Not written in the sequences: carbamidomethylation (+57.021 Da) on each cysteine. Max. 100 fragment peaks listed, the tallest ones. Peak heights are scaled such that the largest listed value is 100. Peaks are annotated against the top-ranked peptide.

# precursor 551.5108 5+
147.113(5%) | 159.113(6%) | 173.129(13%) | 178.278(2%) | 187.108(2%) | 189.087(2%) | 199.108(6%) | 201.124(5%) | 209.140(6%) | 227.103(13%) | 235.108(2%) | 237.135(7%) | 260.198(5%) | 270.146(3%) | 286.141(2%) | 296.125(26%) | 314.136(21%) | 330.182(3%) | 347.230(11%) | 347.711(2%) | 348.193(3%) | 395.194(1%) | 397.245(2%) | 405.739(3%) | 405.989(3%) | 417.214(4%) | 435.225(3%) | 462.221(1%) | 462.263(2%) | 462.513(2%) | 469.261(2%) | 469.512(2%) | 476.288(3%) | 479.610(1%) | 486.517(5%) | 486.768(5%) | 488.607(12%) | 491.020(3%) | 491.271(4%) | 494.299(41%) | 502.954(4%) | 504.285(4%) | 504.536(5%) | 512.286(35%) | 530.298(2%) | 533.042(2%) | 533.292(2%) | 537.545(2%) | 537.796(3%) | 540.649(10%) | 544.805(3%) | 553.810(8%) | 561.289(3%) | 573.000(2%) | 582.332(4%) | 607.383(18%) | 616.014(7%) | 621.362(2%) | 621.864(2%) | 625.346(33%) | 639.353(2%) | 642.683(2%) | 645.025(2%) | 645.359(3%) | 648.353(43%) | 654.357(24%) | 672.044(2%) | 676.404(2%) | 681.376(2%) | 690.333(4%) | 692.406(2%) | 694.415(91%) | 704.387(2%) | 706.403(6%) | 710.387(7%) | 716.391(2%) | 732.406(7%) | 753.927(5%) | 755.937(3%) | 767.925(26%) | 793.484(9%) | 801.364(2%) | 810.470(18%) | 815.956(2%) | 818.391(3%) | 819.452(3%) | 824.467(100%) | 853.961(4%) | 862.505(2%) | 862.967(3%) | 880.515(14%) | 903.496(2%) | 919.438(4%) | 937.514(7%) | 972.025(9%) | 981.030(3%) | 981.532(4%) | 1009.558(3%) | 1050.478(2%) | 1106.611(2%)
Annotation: y1 at 147.11, y2 at 260.20, y3 at 347.23, y4 at 494.30, y5 at 607.38, y6 at 694.42, y6^2+ at 347.71, y7 at 793.48, y7^2+ at 397.25, y8 at 880.52, y9 at 1009.56, y10 at 1106.61, y10^2+ at 553.81, y22^5+ at 504.29, b2 at 237.14, b12^2+ at 732.41, b12^3+ at 488.61, b13^2+ at 767.93, b13^3+ at 512.29, b14^2+ at 824.47, b15^3+ at 582.33, b16^2+ at 937.51, b16^3+ at 625.35, b17^2+ at 981.03, b17^3+ at 654.36, b19^3+ at 716.39, y4-H2O at 476.29, y6-H2O at 676.40, y8-H2O at 862.51, y10-H2O^2+ at 544.81, b14-NH3^2+ at 815.96, b17-H2O^2+ at 972.03, a2 at 209.14, int(SV-CO) at 159.11, int(SL-CO) at 173.13, int(SV) at 187.11, int(PE-CO) at 199.11, int(SL) at 201.12, int(PE) at 227.10, int(FS) at 235.11, int(PES-H2O) at 296.13, int(PES) at 314.14, int(SIF-H2O) at 330.18, int(SIF) at 348.19, int(SIFS) at 435.23, b17^2+ isotope at 981.53
Peptide candidates:
* HVYFRSLGPRIHALPESVSIFSLK | 99%
PTMs: none | Elemental formula: C129H201N35O32 | Calculated monoisotopic mass: 2752.5177 Da | Precursor mass error: -0.0 ppm | Bond coverage: 13 of 23 | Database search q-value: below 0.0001

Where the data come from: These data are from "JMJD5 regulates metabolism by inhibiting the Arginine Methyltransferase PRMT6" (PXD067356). The study's record names Homo sapiens and Mus musculus. PAC digest on HILIC beads (KingFisher) with trypsin; nanoLC on 25 cm Aurora C18 column, 70 min gradient; Orbitrap Fusion Lumos, DIA mode (45 windows). Conditions of this sample: genotype: JMJD5 wild type. The protein sample was treated with trypsin for digestion. Fragmentation was carried out by HCD, with Orbitrap Fusion Lumos as the instrument.